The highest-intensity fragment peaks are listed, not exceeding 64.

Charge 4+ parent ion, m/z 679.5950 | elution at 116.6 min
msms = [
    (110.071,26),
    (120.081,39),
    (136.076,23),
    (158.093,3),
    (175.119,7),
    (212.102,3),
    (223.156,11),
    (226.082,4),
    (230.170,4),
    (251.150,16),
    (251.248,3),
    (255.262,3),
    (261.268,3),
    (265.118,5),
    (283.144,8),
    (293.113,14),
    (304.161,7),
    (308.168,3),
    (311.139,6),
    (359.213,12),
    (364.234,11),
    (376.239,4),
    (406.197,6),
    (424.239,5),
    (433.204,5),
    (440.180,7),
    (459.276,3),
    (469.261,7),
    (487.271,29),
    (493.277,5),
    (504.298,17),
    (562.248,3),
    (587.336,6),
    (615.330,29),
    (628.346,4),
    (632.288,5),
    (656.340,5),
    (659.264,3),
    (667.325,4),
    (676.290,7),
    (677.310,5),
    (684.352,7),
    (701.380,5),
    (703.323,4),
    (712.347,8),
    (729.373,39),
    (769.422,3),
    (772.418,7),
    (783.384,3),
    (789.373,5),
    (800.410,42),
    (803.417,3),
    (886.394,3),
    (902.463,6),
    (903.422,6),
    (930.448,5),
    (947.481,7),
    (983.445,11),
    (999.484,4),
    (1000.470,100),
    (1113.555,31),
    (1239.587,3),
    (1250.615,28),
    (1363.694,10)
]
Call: [TMT6plex]-EQQNAFYEILHLPNLNEEQ[Deamidated]R
Probability correct: 99%
Formula: C117[13C]4H184N31[15N]O39; Explained intensity: 87%; Cleavages seen: 19 of 19; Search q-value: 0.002; Taxon: Staphylococcus aureus; Observed mass: 2714.351 Da; Stretches of unproven order: none
Peak labels: y1 (175.119), y2 (304.161), y3 (433.204), y4 (562.248), y5 (676.290), y6 (789.373), y7 (903.422), y8 (1000.470), y9 (1113.555), y10 (1250.615), y11 (1363.694), y13++ (803.417), b1 (359.213), b2 (487.271), b3 (615.330), b4 (729.373), b5 (800.410), b6 (947.481), b8 (1239.587), y1-NH3 (158.093), y5-NH3 (659.264), y7-NH3 (886.394), y8-NH3 (983.445), b2-H2O (469.261), b4-NH3 (712.347), b5-NH3 (783.384), b6-NH3 (930.448), a2 (459.276), a3 (587.336), a4 (701.380), a5 (772.418), internal-PN (212.102), internal-LH-CO (223.156), internal-LH (251.150), internal-YE-CO (265.118), internal-FY-CO (283.144), internal-YE (293.113), internal-FY (311.139), internal-ILH (364.234), internal-YEI (406.197), internal-FYE (440.180), internal-EILH (493.277), Imm-H (110.071), Imm-F (120.081), Imm-Y (136.076), intact tag (230.170)

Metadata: The specimen is from Mus musculus. Recorded for this sample: material: small intestinal organoids. The peptides result from digestion with trypsin. MS used: Orbitrap Exploris 480.